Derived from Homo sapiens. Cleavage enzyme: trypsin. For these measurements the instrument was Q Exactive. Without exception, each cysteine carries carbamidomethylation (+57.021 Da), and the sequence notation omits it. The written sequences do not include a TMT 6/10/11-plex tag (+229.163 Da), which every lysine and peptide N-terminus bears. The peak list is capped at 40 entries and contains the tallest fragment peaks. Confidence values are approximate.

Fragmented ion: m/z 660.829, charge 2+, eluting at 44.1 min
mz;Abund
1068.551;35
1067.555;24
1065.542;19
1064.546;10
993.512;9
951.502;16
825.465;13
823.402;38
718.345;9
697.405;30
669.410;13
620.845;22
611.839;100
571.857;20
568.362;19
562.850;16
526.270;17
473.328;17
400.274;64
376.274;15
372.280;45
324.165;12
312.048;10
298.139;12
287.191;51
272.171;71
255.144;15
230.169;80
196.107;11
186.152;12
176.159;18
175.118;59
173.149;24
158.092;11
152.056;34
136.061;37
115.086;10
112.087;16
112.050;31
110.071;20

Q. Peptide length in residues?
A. 10 amino acid residues.

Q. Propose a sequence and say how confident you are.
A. GLPAEQGS[Phospho]PR [very high, 99%]

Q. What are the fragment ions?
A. 112.09 -> Imm-R-NH3; 158.09 -> y1-NH3; 175.12 -> y1; 230.17 -> cleaved tag; 255.14 -> y2-NH3; 272.17 -> y2; 287.19 -> b1; 298.14 -> int. PAE; 372.28 -> a2; 400.27 -> b2; 526.27 -> y5-H3PO4; 568.36 -> b4; 611.84 -> precursor-H3PO4^2; 669.41 -> a5; 697.41 -> b5; 823.40 -> y8-H3PO4; 825.47 -> b6; 951.50 -> b8-H3PO4

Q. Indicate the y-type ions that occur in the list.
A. y1 and y2.

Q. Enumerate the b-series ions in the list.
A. b1, b2, b4, b5 and b6.

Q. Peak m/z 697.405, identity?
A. m/z 697.405, ion b5, the first 5 residues (GLPAE), charge 1+.